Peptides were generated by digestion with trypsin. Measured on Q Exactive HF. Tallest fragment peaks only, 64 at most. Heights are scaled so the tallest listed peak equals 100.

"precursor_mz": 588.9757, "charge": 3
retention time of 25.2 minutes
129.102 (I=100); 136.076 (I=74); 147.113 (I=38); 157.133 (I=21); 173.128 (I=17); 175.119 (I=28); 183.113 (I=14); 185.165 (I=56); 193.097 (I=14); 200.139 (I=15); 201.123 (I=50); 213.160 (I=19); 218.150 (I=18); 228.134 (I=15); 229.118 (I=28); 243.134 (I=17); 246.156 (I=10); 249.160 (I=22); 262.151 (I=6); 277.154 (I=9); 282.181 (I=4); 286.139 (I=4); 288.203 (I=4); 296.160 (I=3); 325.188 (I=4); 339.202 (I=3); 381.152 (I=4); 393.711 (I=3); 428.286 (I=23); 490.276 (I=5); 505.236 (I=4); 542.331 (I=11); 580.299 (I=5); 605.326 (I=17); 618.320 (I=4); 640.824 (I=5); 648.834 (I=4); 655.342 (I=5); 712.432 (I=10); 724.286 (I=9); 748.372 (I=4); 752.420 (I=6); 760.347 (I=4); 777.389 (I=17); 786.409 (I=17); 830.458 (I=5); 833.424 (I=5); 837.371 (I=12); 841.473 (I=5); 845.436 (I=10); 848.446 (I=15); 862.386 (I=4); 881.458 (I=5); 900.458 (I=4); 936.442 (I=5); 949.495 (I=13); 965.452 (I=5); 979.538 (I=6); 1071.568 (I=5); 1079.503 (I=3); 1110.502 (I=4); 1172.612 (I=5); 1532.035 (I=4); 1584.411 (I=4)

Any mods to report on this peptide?
No, none.

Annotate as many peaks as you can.
y1 at 147.113; y2 at 218.150; y4 at 428.286; y5 at 542.331; y7 at 712.432; y8 at 841.473; y10 at 1071.568; y11 at 1172.612; y12++ at 655.342; y15++ at 833.424; b2 at 213.160; b10 at 1110.502; y1-H2O at 129.102; y2-H2O at 200.139; y2-NH3 at 201.123; b7-H2O at 777.389; a2 at 185.165; int(PIA) at 282.181; int(INP) at 325.188; int(NEH) at 381.152

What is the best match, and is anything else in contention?
VLNEHTTEEGINPIAK
How sure: 99%

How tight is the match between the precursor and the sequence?
The m/z should be 588.9757 in theory, so the error is -0.1 ppm.